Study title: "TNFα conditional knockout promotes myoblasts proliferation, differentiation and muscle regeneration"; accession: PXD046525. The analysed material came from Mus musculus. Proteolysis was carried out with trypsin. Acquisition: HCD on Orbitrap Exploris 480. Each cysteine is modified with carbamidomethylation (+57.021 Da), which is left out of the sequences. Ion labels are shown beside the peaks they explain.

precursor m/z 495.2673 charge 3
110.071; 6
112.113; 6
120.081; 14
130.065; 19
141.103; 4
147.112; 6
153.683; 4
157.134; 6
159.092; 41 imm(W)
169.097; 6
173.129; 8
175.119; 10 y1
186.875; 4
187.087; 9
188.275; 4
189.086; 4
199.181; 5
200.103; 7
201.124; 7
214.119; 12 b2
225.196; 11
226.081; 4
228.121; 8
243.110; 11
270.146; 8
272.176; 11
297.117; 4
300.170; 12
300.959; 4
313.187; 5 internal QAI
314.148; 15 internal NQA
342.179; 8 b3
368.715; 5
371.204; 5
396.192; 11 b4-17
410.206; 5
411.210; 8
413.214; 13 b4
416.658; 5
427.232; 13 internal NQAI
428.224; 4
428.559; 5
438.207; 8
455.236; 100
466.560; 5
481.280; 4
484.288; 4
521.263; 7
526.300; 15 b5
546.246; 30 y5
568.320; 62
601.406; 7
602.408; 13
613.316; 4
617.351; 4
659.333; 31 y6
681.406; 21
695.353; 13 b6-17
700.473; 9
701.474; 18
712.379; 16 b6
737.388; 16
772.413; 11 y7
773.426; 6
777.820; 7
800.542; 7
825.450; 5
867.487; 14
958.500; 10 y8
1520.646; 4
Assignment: VNQAIWLLCT(-18.01)GAR
Probability correct: 0.85
Alternatives: anything else 0.15
Monoisotopic mass: 1482.7766 Da; Matched intensity: 31%; Protein's organism: Mus musculus; Precursor neutral mass: 1482.780 Da; Order not shown by the fragments: V1-N2, C9-A12